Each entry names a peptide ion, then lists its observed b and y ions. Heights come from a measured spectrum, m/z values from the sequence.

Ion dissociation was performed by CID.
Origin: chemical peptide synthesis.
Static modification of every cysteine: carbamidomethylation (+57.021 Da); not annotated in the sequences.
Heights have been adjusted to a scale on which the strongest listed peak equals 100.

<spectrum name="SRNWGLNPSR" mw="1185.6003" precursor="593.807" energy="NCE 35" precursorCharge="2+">
<mzs>175.1190 244.1404 262.1510 301.1457 322.1797 358.1833 359.2037 414.7092 415.2194 463.2356 472.2408 473.2467 544.2626 550.2914 586.3307 601.2841 643.3522 714.3682 828.4111 829.4315 925.4639 943.4744 1012.4959 1099.5756</mzs>
<intensities>10.9 18.8 4.9 5.4 1.4 13.9 40.9 3.5 3.6 7.1 4.7 26.3 12.7 18.4 20.4 5.0 70.0 22.8 100.0 86.7 3.9 76.8 40.7 0.3</intensities>
<annotation>"y1" "b2" "y2" "b5 2+" "y6 2+" "b3" "y3" "b7 2+" "y7 2+" "b8 2+" "y8 2+" "y4" "b4" "y9 2+" "y5" "b5" "y6" "b6" "b7" "y7" "b8" "y8" "b9" "y9"</annotation>
</spectrum>

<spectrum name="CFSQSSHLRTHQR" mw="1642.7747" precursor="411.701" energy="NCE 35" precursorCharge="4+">
<mzs>147.4170 152.0924 175.1190 181.0996 220.6219 233.1333 271.1457 303.1775 308.1064 316.5143 345.5249 349.1963 368.5066 374.5356 395.1384 405.7383 417.2218 417.6636 440.2365 446.2325 447.8754 474.2056 474.2677 490.5616 495.2553 517.7838 523.1970 541.2841 552.2562 561.2997 602.7800 610.2290 625.3290 668.8451 671.3094 697.2610 697.3853 735.3387 947.4040 947.5282 1034.5602</mzs>
<intensities>0.2 0.1 1.7 1.3 0.4 0.2 0.7 1.4 6.1 13.6 6.9 3.5 2.8 21.4 7.6 24.8 1.6 1.6 22.4 100.0 2.5 25.2 25.2 3.2 21.5 13.3 2.7 1.3 3.1 22.8 0.1 0.5 3.9 2.1 0.1 0.2 0.2 0.1 0.1 0.1 0.1</intensities>
<annotation>"y3 3+" "y2 2+" "y1" "y4 3+" "y3 2+" "y5 3+" "y4 2+" "y2" "b2" "y7 3+" "y8 3+" "y5 2+" "b9 3+" "y9 3+" "b3" "y6 2+" "y10 3+" "b7 2+" "y3" "y11 3+" "b11 3+" "b8 2+" "y7 2+" "b12 3+" "y12 3+" "y8 2+" "b4" "y4" "b9 2+" "y9 2+" "b10 2+" "b5" "y10 2+" "y11 2+" "b11 2+" "b6" "y5" "b12 2+" "b8" "y7" "y8"</annotation>
</spectrum>

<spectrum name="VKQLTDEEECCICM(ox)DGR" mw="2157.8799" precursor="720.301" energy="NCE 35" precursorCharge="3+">
<mzs>228.1707 232.1404 235.1603 327.6203 343.1976 347.1674 356.2292 407.7189 464.1777 469.3133 472.2402 494.2028 536.7615 544.1930 570.3610 608.7143 616.7768 654.2334 673.2356 685.3879 737.7569 753.3342 767.3174 795.2704 814.4305 833.3495 845.7943 902.3362 906.8672 927.3481 943.4731 964.3807 966.3655 992.8914 1030.4131 1072.5157 1087.3788 1232.5464 1345.4640 1392.5770 1505.6610 1690.5812</mzs>
<intensities>5.4 9.4 2.5 19.5 4.3 56.6 21.0 1.2 4.8 10.5 3.1 26.4 8.0 25.1 16.2 11.5 30.9 100.0 12.4 33.7 6.4 19.8 26.6 18.2 6.2 7.7 19.8 17.2 7.4 26.8 12.3 25.8 13.7 11.1 5.0 10.8 11.4 5.6 1.4 2.4 3.7 0.6</intensities>
<annotation>"b2" "y2" "b4 2+" "y5 2+" "b6 2+" "y3" "b3" "b7 2+" "y7 2+" "b4" "b8 2+" "y4" "b9 2+" "y8 2+" "b5" "y9 2+" "b10 2+" "y5" "y10 2+" "b6" "y11 2+" "b12 2+" "y6" "y12 2+" "b7" "b13 2+" "y13 2+" "y14 2+" "b14 2+" "y7" "b8" "b15 2+" "y15 2+" "b16 2+" "y16 2+" "b9" "y8" "b10" "y10" "b11" "b12" "y13"</annotation>
</spectrum>

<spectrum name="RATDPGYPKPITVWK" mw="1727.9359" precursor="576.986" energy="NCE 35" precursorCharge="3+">
<mzs>167.0997 228.1455 267.1577 271.1401 299.6508 323.6998 329.1932 333.1921 372.2262 381.1825 429.7089 432.2605 436.2737 444.2201 484.8000 533.3082 541.2729 542.2827 566.3317 594.8424 598.2944 643.3688 646.3923 649.3486 698.8828 743.4450 751.4061 761.3577 786.9247 791.9225 858.4105 871.5400 968.5928 986.5054 1083.5582 1131.6561 1188.6776 1196.6422 1285.7303 1396.7583</mzs>
<intensities>0.1 0.3 1.5 0.1 0.3 0.1 0.4 2.8 1.6 0.5 0.3 0.5 0.5 52.8 3.2 1.2 0.9 0.5 2.2 0.3 4.1 100.0 0.5 0.6 1.9 8.8 2.2 11.2 0.5 1.0 0.2 0.6 4.6 0.5 0.1 0.1 0.1 0.1 0.1 0.1</intensities>
<annotation>"y2 2+" "b2" "y4 2+" "b5 2+" "b6 2+" "y5 2+" "b3" "y2" "y6 2+" "b7 2+" "b8 2+" "y3" "y7 2+" "b4" "y8 2+" "y4" "b5" "b10 2+" "y9 2+" "y10 2+" "b6" "y11 2+" "y5" "b12 2+" "b13 2+" "y6" "y13 2+" "b7" "y14 2+" "b14 2+" "b8" "y7" "y8" "b9" "b10" "y9" "y10" "b11" "y11" "b13"</annotation>
</spectrum>

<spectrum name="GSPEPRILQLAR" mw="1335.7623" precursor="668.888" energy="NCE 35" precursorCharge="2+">
<mzs>242.1135 246.1561 312.6586 357.2371 359.2401 369.2007 371.1561 435.2876 468.2089 483.8140 487.2987 489.7720 546.3140 548.3353 596.8617 600.3828 624.3100 640.3777 713.4669 737.3940 850.4781 869.5679 966.6207 978.5367 1091.6207 1095.6633 1162.6578 1192.7161</mzs>
<intensities>0.4 0.8 0.2 0.1 1.4 0.2 0.6 0.5 0.3 100.0 2.0 0.3 0.8 0.5 9.1 4.5 2.7 3.3 6.5 1.2 2.1 0.1 0.5 3.0 2.8 0.1 10.1 0.1</intensities>
<annotation>"b3" "y2" "b6 2+" "y6 2+" "y3" "b7 2+" "b4" "y7 2+" "b5" "y8 2+" "y4" "b9 2+" "b10 2+" "y9 2+" "y10 2+" "y5" "b6" "y11 2+" "y6" "b7" "b8" "y7" "y8" "b9" "b10" "y9" "b11" "y10"</annotation>
</spectrum>